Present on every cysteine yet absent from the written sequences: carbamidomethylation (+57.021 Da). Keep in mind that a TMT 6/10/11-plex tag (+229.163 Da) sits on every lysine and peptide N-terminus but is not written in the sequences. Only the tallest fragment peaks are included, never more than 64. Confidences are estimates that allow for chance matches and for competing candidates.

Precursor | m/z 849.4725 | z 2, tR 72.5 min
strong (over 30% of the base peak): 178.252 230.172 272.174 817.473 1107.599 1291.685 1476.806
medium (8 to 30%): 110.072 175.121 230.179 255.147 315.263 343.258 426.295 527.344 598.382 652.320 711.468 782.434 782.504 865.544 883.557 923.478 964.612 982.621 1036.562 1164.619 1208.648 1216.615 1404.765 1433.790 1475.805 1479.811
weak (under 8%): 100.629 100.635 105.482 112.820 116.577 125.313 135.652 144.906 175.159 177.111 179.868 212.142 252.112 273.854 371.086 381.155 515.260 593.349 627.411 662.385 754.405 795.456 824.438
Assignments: y1 +R at 175.121, y2 +P at 272.174, y4 +NE at 515.260, y5 +H at 652.320, y8 +ATV at 923.478, y9 +L at 1036.562, y10 +A at 1107.599, y11 +T at 1208.648, b1 +L at 343.258, b4 +M[Oxidation]TA at 662.385, y2-NH3 at 255.147, y12-CH4SO at 1291.685, b2-CH4SO at 426.295, b3-CH4SO at 527.344, b4-CH4SO at 598.382, b5-CH4SO at 711.468, b6-CH4SO at 782.504, b7-CH4SO at 883.557, b8-CH4SO at 982.621, a1 at 315.263, p-CH4SO(2+) at 817.473, HNE internal at 381.155, imm. H at 110.072, intact tag at 230.172
Proposed sequence: LM[Oxidation]TALATVHNEPR
Posterior probability: 0.99
Mods: oxidation on M2
Error: +10.1 ppm
Matched intensity: 65%
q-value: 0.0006
Source protein: LUD domain-containing protein (Dhaf_3084, B8G046)
Protein positions: 132-144
Taxon: Desulfitobacterium hafniense
Observed mass: 1696.930 Da
Stretches of unproven order: A6-V8, N10-E11

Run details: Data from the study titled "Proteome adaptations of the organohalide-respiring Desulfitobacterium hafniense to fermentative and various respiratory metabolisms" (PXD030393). The sample originates from Desulfitobacterium hafniense DCB-2. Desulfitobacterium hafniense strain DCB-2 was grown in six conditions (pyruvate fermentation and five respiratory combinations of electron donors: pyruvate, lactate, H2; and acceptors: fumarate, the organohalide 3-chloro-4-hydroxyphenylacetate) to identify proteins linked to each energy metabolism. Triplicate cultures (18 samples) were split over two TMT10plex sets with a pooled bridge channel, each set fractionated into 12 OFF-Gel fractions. Experimental condition: strain: DCB-2; material: cells; extract: OFF-Gel peptide fraction; fraction: 09. The protease here was trypsin. Acquisition details: instrument Orbitrap Fusion Lumos, fragmentation HCD.